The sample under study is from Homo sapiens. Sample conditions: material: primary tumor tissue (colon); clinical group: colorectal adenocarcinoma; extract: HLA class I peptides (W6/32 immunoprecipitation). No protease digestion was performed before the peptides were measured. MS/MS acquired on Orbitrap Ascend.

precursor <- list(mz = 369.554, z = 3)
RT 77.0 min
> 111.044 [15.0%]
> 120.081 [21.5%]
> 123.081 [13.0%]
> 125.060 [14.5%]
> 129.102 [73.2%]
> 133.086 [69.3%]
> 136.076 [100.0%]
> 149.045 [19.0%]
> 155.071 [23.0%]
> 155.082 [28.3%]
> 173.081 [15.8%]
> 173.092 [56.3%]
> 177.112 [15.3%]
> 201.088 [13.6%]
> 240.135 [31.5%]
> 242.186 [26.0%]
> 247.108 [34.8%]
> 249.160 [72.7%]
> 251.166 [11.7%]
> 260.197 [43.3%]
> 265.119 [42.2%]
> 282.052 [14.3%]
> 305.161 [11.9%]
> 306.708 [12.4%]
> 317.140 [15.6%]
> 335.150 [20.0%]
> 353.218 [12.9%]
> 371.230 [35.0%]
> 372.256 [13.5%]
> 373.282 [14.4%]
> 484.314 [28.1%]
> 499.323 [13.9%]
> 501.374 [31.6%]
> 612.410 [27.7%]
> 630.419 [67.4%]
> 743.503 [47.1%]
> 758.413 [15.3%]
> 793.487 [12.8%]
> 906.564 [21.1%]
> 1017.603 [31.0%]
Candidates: {"AEYLEKLKL": "99%"}
Molecular formula: C52H87N11O15
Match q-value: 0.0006
Fragment matches: 136.076 (Y immonium), 173.092 (a2), 201.088 (b2), 242.186 (y2-H2O), 260.197 (y2), 306.708 (y5-H2O++), 353.218 (int LEK-H2O), 371.230 (int LEK), 372.256 (y6++), 373.282 (y3), 484.314 (int LEKL), 499.323 (int EKLK), 501.374 (y4), 612.410 (y5-H2O), 630.419 (y5), 743.503 (y6), 906.564 (y7), 1017.603 (y8-H2O)